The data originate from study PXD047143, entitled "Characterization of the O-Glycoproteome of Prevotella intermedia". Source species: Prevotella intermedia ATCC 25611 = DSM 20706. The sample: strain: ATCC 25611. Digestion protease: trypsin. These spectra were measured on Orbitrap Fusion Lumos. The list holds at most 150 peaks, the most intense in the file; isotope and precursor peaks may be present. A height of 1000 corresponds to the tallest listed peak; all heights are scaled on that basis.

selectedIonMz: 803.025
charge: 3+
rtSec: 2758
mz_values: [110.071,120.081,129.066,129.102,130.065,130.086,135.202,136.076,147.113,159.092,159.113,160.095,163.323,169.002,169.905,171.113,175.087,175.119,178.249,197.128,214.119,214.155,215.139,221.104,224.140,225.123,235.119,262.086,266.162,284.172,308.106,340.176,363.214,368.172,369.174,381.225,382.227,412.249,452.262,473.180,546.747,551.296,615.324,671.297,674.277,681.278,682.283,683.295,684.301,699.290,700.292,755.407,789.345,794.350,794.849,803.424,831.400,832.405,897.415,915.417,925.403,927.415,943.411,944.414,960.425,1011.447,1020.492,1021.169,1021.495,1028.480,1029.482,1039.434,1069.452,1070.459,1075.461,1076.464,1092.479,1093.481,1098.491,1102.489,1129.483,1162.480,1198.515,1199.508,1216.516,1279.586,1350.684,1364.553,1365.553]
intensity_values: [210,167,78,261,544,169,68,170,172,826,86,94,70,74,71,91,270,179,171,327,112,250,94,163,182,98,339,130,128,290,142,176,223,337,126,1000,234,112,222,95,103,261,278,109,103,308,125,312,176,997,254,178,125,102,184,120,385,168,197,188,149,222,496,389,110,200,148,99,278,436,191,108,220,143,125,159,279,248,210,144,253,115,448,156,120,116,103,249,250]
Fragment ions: H immonium (110.071); F immonium (120.081); y1-H2O (129.102); y1-NH3 (130.086); Y immonium (136.076); y1 (147.113); W immonium (159.092); W immonium isotope (160.095); VN internal (214.119); PH internal (235.119); NM[Oxidation] internal (262.086); y2-H2O (266.162); y2 (284.172); y3-H2O (363.214); y3 (381.225); y3 isotope (382.227); y4 (452.262); y9 2+ (546.747); y5 (615.324); a5 (671.297); b5-H2O (681.278); b5-H2O isotope (682.283); b5 (699.290); b5 isotope (700.292); y7 (831.400); y7 isotope (832.405); a7 (915.417); b7-H2O (925.403); b7 (943.411); b7 isotope (944.414); y8-H2O (960.425); y9-CH4SO (1028.480); y9-CH4SO isotope (1029.482); y9-NH3 (1075.461); y9-NH3 isotope (1076.464); y9 (1092.479); y9 isotope (1093.481); b8 (1129.483); b9-H2O (1198.515); b9-H2O isotope (1199.508); b9 (1216.516)
Peptide: [Acetyl]-HGFWEPFWSVNM[Oxidation]SEYAPHK
ID confidence: 60%
Other contenders: none close